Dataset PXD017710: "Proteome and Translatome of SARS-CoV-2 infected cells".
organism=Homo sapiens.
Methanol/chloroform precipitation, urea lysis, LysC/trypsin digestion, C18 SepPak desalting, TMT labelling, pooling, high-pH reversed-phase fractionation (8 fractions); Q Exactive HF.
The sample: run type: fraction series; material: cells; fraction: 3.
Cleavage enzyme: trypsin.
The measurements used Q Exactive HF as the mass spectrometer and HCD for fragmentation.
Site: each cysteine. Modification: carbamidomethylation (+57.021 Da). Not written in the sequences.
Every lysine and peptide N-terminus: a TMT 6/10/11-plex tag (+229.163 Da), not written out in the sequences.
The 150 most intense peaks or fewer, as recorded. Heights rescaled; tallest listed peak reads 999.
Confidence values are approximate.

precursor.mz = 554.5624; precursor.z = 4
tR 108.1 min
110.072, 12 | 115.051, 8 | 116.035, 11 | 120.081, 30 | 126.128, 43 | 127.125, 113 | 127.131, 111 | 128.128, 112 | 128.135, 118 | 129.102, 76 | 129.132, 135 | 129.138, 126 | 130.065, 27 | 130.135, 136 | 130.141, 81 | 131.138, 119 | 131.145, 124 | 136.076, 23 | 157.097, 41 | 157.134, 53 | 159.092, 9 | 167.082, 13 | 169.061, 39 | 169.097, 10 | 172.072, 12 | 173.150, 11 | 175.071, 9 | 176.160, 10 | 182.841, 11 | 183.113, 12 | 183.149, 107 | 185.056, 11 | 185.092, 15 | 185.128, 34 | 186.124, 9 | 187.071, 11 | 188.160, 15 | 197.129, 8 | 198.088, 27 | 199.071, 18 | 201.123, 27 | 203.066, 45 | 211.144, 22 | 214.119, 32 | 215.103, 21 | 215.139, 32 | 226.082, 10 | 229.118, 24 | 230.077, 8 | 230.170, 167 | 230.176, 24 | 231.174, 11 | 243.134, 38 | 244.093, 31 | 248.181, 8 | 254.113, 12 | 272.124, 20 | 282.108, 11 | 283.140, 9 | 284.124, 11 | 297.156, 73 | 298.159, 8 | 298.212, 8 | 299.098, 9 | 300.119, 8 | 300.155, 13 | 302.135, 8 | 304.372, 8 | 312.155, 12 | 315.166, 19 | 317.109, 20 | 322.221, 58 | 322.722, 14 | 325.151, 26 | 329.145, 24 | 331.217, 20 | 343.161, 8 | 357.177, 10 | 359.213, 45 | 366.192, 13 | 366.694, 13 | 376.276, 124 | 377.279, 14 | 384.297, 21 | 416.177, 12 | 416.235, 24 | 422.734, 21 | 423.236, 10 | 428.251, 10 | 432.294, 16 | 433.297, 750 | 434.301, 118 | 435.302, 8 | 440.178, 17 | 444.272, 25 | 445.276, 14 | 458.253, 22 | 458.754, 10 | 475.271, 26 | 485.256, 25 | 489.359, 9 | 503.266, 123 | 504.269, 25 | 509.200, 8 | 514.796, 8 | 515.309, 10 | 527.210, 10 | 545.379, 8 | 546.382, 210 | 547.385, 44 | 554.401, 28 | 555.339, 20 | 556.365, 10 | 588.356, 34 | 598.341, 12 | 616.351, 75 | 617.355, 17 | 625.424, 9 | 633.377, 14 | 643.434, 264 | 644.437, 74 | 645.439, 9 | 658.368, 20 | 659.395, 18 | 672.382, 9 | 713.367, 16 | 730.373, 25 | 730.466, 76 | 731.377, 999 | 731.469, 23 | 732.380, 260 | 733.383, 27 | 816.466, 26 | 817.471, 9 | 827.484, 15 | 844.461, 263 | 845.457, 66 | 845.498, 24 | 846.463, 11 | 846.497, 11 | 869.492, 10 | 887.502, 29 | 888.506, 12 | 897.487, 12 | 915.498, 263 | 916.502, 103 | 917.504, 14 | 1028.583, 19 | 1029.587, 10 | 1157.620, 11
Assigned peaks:
731.377 → b_5
433.297 → y_2
643.434 → y_4
844.461 → b_6
915.498 → b_7
732.380 → b_5 isotope
546.382 → y_3
230.170 → whole tag
130.135 → reporter
129.132 → reporter
129.138 → reporter
131.145 → reporter
376.276 → y_1
503.266 → b_3
131.138 → reporter
128.135 → reporter
434.301 → y_2 isotope
127.125 → reporter
128.128 → reporter
127.131 → reporter
183.149 → int PI-CO
916.502 → b_7 isotope
130.141 → reporter
730.466 → y_5
129.102 → int GV-CO
616.351 → b_4
644.437 → y_4 isotope
322.221 → y_4++
157.134 → int LA-CO
203.066 → int DS
359.213 → b_1
547.385 → y_3 isotope
126.128 → reporter
157.097 → int GV
169.061 → int EG-H2O
243.134 → int LE
588.356 → a_4
185.128 → int LA
215.139 → int LE-CO
214.119 → int GGV
244.093 → int EGG
887.502 → a_7
733.383 → b_5 2nd isotope
201.123 → int SL
816.466 → a_6
475.271 → a_3
485.256 → b_3-H2O
504.269 → b_3 isotope
845.498 → y_6
229.118 → int LD
329.145 → int GGVD
416.235 → b_2
731.469 → y_5 isotope
211.144 → int PI
215.103 → int VD
331.217 → a_1
272.124 → int GVD
1028.583 → b_8
617.355 → b_4 isotope
713.367 → b_5-H2O
827.484 → y_6-H2O
185.092 → int SP
377.279 → y_1 isotope
917.504 → b_7 2nd isotope
322.722 → y_4++ isotope
300.155 → int DLA
167.082 → int SP-H2O
183.113 → int SL-H2O
888.506 → a_7 isotope
897.487 → b_7-H2O
598.341 → b_4-H2O
846.497 → y_6 isotope
185.056 → int DS-H2O
231.174 → whole tag isotope
1157.620 → b_9
284.124 → int VDS-H2O
282.108 → int DSP-H2O
187.071 → int EG
357.177 → int LEGG
1029.587 → b_8 isotope
226.082 → int EGG-H2O
817.471 → a_6 isotope
175.071 → int DS-CO
645.439 → y_4 2nd isotope
625.424 → y_4-H2O
115.051 → int GG
343.161 → int EGGV
298.212 → int LAL
302.135 → int VDS
435.302 → y_2 2nd isotope
300.119 → int DSP
Peptide matches:
1) EGSLDLALEGGVDSPIGK [firm, 99%]
PTMs: only the fixed ones; Formula: C91[13C]8H165N21[15N]2O33; Error: +2.5 ppm; Bonds covered: 15 of 17; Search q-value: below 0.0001; Protein: Harmonin (USH1C, Q9Y6N9); Precursor neutral mass: 2214.220 Da; Order not shown by the fragments: G10-V12